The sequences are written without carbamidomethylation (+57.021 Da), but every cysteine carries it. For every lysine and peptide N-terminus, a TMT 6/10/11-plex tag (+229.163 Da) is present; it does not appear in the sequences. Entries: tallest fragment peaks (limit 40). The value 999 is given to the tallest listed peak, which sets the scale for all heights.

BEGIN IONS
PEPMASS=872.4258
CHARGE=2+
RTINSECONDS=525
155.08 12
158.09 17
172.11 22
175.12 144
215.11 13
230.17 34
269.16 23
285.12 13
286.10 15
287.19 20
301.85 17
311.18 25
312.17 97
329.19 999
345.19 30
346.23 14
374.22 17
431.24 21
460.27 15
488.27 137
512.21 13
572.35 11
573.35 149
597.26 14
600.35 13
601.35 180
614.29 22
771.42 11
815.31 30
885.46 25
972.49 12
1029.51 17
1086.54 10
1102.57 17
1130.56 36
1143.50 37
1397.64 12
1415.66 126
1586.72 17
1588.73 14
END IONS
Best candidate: GSGGIP[Oxidation]GNSGTP[Oxidation]GDPGR 75%; else anything else 25%
Precursor neutral mass: 1742.837 Da
Peaks accounted for:
155.08 → internal-PG
158.09 → y1-NH3
175.12 → y1
215.11 → y2-NH3
230.17 → intact tag
285.12 → internal-P[Oxidation]GN
286.10 → internal-P[Oxidation]GD
287.19 → b1
311.18 → y3-H2O
312.17 → y3-NH3
329.19 → y3
346.23 → a2
374.22 → b2
431.24 → b3
460.27 → a4
488.27 → b4
573.35 → a5
597.26 → y6-NH3
601.35 → b5
614.29 → y6
771.42 → b7
885.46 → b8
972.49 → b9
1029.51 → b10
1102.57 → a11
1130.56 → b11
1143.50 → y12
1397.64 → b14-H2O
1415.66 → b14

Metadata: The analysed material came from Haliotis discus hannai. Experimental condition: run type: fraction series; material: cerebral ganglion; time of day: 00:00 (group D) and 12:00 (group L) mixed in TMT set. Protein cleavage by trypsin. Instrument = LTQ FT; fragmentation = HCD.